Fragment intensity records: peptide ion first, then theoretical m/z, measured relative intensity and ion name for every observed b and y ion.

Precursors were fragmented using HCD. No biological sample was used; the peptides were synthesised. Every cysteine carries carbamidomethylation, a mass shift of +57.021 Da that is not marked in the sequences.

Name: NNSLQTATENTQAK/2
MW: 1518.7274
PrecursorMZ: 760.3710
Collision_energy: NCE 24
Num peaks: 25
147.113 6 y1
218.150 12 y2
229.093 51 b2
316.125 28 b3
346.208 4 y3
429.209 17 b4
447.256 11 y4
546.270 6 y10²⁺
557.268 21 b5
561.299 15 y5
602.812 2 y11²⁺
646.328 4 y12²⁺
658.315 10 b6
690.342 21 y6
703.350 5 y13²⁺
729.353 10 b7
791.389 62 y7
830.400 2 b8
862.427 51 y8
959.443 2 b9
963.474 100 y9
1091.533 85 y10
1204.617 28 y11
1291.649 28 y12
1302.592 2 b12

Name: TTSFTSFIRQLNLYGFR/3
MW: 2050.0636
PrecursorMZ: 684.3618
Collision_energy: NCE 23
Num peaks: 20
203.103 26 b2
290.135 1 b3
379.209 2 y3
437.203 2 b4
521.272 2 b9²⁺
538.251 2 b5
583.825 6 y9²⁺
585.301 3 b10²⁺
640.367 5 y10²⁺
641.843 3 b11²⁺
698.865 2 b12²⁺
713.901 7 y11²⁺
755.407 2 b13²⁺
757.417 17 y12²⁺
769.399 5 y6
807.941 32 y13²⁺
881.475 19 y14²⁺
882.483 7 y7
924.991 100 y15²⁺
975.515 3 y16²⁺

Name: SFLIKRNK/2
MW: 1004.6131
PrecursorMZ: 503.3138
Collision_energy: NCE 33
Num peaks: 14
147.113 42 y1
235.108 87 b2
261.156 15 y2
273.180 1 y4²⁺
329.722 12 y5²⁺
348.192 39 b3
386.264 42 y6²⁺
417.257 48 y3
430.261 3 b7²⁺
459.798 18 y7²⁺
545.352 85 y4
658.436 100 y5
771.520 94 y6
918.588 3 y7

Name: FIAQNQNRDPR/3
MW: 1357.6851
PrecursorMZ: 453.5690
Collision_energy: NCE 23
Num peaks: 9
175.119 2 y1
261.160 19 b2
272.172 100 y2
332.197 2 b3
450.226 2 y7²⁺
514.255 6 y8²⁺
544.268 13 b9²⁺
549.774 93 y9²⁺
606.316 11 y10²⁺